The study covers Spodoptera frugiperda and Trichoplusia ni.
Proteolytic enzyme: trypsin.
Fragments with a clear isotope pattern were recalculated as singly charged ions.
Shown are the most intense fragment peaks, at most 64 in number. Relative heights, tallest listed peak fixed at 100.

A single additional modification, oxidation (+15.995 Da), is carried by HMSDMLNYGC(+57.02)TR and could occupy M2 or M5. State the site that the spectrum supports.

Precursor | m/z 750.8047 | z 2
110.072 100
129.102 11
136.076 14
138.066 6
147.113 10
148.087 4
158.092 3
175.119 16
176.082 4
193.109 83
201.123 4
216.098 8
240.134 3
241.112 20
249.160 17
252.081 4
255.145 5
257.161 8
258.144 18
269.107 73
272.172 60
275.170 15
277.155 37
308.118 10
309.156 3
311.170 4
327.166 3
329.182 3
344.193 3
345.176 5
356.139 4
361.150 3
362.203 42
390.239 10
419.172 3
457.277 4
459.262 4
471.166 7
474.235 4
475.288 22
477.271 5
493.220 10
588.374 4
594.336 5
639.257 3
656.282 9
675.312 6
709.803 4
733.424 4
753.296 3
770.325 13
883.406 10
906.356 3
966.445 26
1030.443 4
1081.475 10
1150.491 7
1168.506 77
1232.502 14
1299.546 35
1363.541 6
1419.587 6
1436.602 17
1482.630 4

Localized to M5: HMSDM(+15.99)LNYGC(+57.02)TR. It is M5, and not M2, that fits b2 at 269.107, b4 at 471.166 and y10 at 1232.502.

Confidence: 0.99
Labelled peaks:
175.119,y1
493.220,y4
656.282,y5
770.325,y6
883.406,y7
1030.443,y8
1232.502,y10
1363.541,y11
269.107,b2
356.139,b3
471.166,b4
158.092,y1-NH3
419.172,y3-NH3
639.257,y5-NH3
753.296,y6-NH3
966.445,y8-CH4SO
1081.475,y9-CH4SO
1168.506,y10-CH4SO
1299.546,y11-CH4SO
241.112,a2
110.072,immonium H
136.076,immonium Y